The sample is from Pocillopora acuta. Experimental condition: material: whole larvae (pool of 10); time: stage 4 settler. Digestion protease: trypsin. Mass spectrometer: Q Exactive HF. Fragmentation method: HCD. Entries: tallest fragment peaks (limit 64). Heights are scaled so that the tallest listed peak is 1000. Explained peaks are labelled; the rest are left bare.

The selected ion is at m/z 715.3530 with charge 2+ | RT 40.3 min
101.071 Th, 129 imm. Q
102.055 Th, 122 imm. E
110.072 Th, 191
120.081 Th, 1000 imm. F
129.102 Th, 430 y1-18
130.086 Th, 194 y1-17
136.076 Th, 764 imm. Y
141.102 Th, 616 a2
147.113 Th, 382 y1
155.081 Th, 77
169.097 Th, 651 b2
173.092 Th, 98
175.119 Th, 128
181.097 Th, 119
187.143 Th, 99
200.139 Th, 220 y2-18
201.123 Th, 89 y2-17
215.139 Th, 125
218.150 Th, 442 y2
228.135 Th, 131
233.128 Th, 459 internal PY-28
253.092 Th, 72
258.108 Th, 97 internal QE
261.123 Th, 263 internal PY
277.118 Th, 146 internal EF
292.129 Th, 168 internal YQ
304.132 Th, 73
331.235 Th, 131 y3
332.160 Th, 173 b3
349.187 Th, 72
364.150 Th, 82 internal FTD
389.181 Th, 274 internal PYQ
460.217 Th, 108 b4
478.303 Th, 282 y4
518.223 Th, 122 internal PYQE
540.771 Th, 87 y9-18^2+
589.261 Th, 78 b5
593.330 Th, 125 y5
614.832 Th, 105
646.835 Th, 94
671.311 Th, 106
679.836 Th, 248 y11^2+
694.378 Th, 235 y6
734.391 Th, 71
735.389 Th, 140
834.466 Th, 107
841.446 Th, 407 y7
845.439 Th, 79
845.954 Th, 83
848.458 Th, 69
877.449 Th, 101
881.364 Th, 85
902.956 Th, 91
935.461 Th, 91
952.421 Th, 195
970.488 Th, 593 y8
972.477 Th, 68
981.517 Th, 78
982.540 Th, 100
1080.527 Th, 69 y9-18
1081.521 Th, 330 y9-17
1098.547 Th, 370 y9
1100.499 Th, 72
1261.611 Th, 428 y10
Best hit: APYQEFTDFLAK, high, 99%
Chemical formula: C68H96N14O20 | Monoisotopic mass: 1428.6925 Da | Precursor error: -0.8 ppm | Explained intensity: 78% | Precursor neutral mass: 1428.691 Da | Stretches of unproven order: none